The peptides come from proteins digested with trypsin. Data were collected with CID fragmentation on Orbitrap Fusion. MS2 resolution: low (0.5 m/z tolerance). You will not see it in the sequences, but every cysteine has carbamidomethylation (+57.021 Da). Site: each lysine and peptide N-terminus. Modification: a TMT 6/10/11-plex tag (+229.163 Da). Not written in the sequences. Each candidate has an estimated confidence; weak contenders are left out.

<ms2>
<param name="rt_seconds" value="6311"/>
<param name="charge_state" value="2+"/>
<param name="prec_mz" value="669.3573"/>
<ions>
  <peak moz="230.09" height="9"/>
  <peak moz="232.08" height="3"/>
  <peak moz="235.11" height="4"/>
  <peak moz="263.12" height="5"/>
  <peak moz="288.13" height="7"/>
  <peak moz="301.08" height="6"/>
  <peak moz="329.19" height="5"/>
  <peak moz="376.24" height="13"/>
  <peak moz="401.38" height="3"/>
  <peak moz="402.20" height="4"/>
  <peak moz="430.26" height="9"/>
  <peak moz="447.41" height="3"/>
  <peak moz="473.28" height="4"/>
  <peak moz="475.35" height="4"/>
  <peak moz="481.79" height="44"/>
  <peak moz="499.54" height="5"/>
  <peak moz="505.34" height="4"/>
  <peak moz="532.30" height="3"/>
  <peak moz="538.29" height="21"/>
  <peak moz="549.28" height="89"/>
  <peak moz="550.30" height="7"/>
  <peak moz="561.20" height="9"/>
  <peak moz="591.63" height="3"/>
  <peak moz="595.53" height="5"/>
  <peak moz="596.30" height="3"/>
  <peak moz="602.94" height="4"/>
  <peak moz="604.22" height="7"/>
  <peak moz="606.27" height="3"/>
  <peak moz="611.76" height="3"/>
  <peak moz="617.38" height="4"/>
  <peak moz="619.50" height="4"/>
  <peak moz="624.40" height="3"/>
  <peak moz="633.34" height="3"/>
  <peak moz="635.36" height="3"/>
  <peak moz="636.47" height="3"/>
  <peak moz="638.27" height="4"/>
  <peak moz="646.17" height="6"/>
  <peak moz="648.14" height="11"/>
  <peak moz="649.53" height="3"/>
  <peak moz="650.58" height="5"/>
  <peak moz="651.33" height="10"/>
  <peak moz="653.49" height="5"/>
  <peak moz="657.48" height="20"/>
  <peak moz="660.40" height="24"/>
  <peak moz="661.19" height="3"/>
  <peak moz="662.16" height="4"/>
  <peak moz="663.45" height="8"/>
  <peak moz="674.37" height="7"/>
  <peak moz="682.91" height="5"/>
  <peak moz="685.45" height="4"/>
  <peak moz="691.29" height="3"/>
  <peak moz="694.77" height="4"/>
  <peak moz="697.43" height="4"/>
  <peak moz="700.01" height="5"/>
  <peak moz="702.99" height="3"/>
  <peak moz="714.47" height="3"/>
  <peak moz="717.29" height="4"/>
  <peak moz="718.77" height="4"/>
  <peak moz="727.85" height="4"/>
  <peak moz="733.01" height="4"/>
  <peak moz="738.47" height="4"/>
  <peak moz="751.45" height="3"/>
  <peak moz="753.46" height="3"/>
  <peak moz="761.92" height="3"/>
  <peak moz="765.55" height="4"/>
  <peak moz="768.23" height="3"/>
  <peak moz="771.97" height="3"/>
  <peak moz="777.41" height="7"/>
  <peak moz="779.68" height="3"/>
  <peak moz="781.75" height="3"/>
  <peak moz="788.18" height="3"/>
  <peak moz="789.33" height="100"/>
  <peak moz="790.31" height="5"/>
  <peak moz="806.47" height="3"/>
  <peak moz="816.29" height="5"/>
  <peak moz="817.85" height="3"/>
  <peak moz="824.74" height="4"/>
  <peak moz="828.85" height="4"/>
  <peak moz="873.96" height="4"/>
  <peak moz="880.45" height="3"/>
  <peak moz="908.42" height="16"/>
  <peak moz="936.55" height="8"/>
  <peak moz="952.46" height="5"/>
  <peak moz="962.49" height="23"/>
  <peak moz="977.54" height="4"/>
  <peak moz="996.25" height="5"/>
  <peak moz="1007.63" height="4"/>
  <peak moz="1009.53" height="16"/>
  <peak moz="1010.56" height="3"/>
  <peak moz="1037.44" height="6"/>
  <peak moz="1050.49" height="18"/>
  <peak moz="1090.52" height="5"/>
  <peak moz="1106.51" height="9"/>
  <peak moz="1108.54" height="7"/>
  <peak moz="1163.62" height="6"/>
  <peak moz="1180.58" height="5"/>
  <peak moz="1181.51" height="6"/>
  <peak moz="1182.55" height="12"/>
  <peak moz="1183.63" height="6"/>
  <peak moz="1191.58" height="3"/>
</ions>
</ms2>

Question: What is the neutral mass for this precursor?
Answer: Multiplying (m/z − 1.00728) by 2 gives a neutral mass of 1336.700 Da.

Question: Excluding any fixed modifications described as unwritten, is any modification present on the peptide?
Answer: No, none.

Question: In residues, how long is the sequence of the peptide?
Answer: The peptide has 9 residues.

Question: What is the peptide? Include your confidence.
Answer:
  AEMIDFNIR (prob. 99%)

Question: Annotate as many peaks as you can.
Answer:
b5 789.33
y4 549.28
prec-18^2 660.40
b7 1050.49
y7 908.42
b2 430.26
b3 561.20
b6 936.55
y4 13C 550.30
y2 288.13
b4 674.37
y6 777.41
y8 1037.44
b8 1163.62
b1 301.08
b5 13C 790.31
y4-17 532.30

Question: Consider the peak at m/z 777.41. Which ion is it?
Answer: The ion observed at m/z 777.41 is y6. It represents the last 6 residues (IDFNIR), charge 1+.

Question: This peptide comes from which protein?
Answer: Junctional adhesion molecule B (JAM2, P57087), residues 87 to 95.